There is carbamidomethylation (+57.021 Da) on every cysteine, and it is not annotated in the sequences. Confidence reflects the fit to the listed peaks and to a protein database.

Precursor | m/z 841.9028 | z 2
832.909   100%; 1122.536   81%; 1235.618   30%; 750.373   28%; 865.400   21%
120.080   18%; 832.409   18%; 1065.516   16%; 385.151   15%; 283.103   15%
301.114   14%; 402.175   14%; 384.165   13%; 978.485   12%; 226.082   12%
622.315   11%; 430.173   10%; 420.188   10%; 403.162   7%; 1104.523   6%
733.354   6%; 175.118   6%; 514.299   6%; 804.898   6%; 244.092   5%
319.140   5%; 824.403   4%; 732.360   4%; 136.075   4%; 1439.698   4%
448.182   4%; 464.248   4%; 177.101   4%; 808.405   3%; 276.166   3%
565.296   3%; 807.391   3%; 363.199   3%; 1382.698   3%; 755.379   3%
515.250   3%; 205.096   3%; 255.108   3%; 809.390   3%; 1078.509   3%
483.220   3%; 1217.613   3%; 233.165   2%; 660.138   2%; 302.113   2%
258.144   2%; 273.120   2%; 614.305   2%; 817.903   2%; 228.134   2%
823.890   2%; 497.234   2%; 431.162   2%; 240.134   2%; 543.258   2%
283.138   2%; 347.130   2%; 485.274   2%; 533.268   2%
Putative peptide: ENGFIGSIDQGTTSTR - 0.99
Theoretical neutral mass: 1681.7907 Da
Error: +0.2 ppm
Share of listed intensity explained: 60%
Neutral mass: 1681.791 Da
Residues whose order the peaks leave open: E1-N2
Labelled peaks: 175.118 -> y(1), 276.166 -> y(2), 363.199 -> y(3), 464.248 -> y(4), 565.296 -> y(5), 622.315 -> y(6), 750.373 -> y(7), 865.400 -> y(8), 978.485 -> y(9), 1065.516 -> y(10), 1122.536 -> y(11), 1235.618 -> y(12), 1382.698 -> y(13), 1439.698 -> y(14), 244.092 -> b(2), 301.114 -> b(3), 448.182 -> b(4), 732.360 -> y(7)-H2O, 733.354 -> y(7)-NH3, 1104.523 -> y(11)-H2O, 1217.613 -> y(12)-H2O, 226.082 -> b(2)-H2O, 283.103 -> b(3)-H2O, 430.173 -> b(4)-H2O, 543.258 -> b(5)-H2O, 273.120 -> a(3), 420.188 -> a(4), 177.101 -> GF-CO internal, 205.096 -> GF internal, 240.134 -> IGS-H2O internal, 258.144 -> IGS internal, 319.140 -> NGF internal, 120.080 -> immonium F

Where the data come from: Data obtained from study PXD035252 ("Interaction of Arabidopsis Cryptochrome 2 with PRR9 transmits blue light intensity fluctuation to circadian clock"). The sample under study is from Arabidopsis thaliana. Proteins were subjected to digestion with trypsin. These are HCD spectra acquired on Orbitrap Fusion Lumos.